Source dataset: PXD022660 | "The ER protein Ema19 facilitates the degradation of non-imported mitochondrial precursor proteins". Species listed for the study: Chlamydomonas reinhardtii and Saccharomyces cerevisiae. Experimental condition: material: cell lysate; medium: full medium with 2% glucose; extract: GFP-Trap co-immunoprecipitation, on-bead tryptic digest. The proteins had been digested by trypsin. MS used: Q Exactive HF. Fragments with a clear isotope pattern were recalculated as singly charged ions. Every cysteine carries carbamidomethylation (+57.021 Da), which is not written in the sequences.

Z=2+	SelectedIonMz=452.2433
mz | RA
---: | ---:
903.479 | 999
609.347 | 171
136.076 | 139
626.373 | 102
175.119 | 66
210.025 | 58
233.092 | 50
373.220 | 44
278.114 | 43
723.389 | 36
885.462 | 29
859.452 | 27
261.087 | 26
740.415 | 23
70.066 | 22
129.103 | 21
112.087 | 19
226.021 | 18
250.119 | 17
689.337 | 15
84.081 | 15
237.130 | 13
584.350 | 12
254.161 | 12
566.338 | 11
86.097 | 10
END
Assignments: 175.119: y1 +R | 373.220: y3 +PT | 626.373: y5 +PR | 740.415: y6 +N | 278.114: b2 +YN | 609.347: y5-17 | 723.389: y6-17 | 261.087: b2-17 | 250.119: a2 | 903.479: parent | 70.066: Imm-P | 112.087: Imm-R-17 | 136.076: Imm-Y
Putative peptide: YNPRPTR [almost certain]
PTMs: none | Calculated monoisotopic mass: 902.4722 Da | Mass error: -0.2 ppm | Share of listed intensity explained: 85% | Protein: Pyruvate kinase 1 (CDC19, P00549) | Location: 306-312 | Taxon: Saccharomyces cerevisiae